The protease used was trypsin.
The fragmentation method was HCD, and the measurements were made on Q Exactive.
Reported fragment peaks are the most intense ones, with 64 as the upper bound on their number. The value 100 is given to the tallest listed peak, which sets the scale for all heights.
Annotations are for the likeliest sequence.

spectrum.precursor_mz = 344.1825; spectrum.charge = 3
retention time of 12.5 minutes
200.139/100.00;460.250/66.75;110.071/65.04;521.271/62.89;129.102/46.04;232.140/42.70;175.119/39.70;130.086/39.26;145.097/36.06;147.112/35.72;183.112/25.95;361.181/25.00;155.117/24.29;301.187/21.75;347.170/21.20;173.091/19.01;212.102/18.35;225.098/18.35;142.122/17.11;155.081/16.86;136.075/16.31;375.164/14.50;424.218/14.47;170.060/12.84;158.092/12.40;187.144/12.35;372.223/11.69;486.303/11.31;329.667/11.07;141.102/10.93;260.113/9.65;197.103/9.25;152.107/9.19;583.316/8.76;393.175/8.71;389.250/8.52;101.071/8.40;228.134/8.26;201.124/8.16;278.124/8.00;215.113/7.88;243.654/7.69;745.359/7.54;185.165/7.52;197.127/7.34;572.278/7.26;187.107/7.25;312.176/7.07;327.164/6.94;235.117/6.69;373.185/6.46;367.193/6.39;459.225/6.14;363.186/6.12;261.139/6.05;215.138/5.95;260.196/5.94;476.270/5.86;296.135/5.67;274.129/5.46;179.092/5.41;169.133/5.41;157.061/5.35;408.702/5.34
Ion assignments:
| m/z | ion |
|---|---|
| 110.07 | Imm-H |
| 521.27 | y5 |
| 129.10 | y1-H2O |
| 130.09 | y1-NH3 |
| 147.11 | y1 |
| 361.18 | b8++ |
| 212.10 | int(PGG) |
| 136.08 | Imm-Y |
| 375.16 | int(PGGY) |
| 424.22 | y4 |
| 187.14 | a2 |
| 329.67 | y6++ |
| 278.12 | int(ASH-H2O) |
| 745.36 | y7 |
| 197.13 | b2-H2O |
| 373.19 | y7++ |
| 367.19 | y3 |
| 459.23 | y9++ |
| 261.14 | y5++ |
| 215.14 | b2 |
| 296.14 | int(ASH) |
| 408.70 | y8++ |
Leading candidate: LTASHPGGYK
Match confidence: 99%
Modifications: none | Elemental formula: C46H71N13O14 | Share of listed intensity explained: 38% | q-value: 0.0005